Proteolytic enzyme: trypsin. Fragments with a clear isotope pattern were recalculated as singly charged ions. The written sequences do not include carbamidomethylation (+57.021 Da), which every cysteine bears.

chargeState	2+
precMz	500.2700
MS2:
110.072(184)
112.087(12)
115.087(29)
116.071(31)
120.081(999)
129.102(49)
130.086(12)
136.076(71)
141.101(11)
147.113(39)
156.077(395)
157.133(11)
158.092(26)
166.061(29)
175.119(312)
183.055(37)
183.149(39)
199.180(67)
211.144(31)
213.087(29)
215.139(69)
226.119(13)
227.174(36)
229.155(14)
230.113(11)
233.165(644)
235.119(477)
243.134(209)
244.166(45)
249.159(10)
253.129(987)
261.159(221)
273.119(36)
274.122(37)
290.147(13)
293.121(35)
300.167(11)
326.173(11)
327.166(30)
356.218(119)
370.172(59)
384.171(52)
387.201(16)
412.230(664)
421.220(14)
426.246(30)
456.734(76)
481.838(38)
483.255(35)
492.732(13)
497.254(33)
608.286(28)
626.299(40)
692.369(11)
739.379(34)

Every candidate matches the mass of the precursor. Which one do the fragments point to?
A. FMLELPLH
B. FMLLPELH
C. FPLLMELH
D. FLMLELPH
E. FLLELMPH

E, peptide FLLELMPH. Count the b and y ions that match: 1 for A, 1 for B, 1 for C, 4 for D and 7 for E.

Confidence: almost certain, 99%
What each peak is: 156.077 [y1], 253.129 [y2], 384.171 [y3], 497.254 [y4], 626.299 [y5], 739.379 [y6], 261.159 [b2], 235.119 [y2-H2O], 608.286 [y5-H2O], 233.165 [a2], 199.180 [internal LL-CO], 215.139 [internal LE-CO], 227.174 [internal LL], 243.134 [internal LE], 356.218 [internal LLE], 110.072 [immonium H], 120.081 [immonium F]